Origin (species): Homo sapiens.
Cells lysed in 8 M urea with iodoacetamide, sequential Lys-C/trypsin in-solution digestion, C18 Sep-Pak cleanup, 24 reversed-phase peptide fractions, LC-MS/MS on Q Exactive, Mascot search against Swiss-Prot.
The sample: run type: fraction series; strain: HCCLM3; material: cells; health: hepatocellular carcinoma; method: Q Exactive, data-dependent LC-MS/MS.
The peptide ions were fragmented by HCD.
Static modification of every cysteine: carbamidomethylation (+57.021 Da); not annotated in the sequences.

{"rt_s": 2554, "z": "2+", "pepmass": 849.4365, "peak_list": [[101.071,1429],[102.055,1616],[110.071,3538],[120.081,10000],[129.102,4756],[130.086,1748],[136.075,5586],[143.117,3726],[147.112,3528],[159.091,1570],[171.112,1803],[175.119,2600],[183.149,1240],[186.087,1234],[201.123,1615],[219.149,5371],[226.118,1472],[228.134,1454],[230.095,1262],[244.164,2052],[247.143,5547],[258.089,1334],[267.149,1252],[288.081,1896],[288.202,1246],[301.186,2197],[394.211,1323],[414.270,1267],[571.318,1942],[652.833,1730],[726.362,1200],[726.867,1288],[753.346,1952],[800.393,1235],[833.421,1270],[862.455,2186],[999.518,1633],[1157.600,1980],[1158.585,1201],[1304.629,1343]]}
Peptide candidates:
* VFFFGTHETAFLGPK (0.99)
Chemical formula: C84H116N18O20 | Calculated mass: 1696.8613 Da | Mass error: -1.7 ppm | Matched intensity: 63% | Bonds covered: 9 of 14 | Protein: Hepatoma-derived growth factor (HDGF, P51858) | Species: Homo sapiens | Precursor neutral mass: 1696.858 Da | Order taken from the database: V1-F2, G5-T6, E8-F11
What each peak is: 147.112 = y1; 244.164 = y2; 301.186 = y3; 414.270 = y4; 862.455 = y8; 999.518 = y9; 1157.600 = y11; 652.833 = y12^2; 726.362 = y13^2; 247.143 = b2; 394.211 = b3; 129.102 = y1-H2O; 130.086 = y1-NH3; 219.149 = a2; 143.117 = int LG-CO; 171.112 = int LG; 102.055 = imm. E; 110.071 = imm. H; 120.081 = imm. F; 726.867 = y13^2 isotope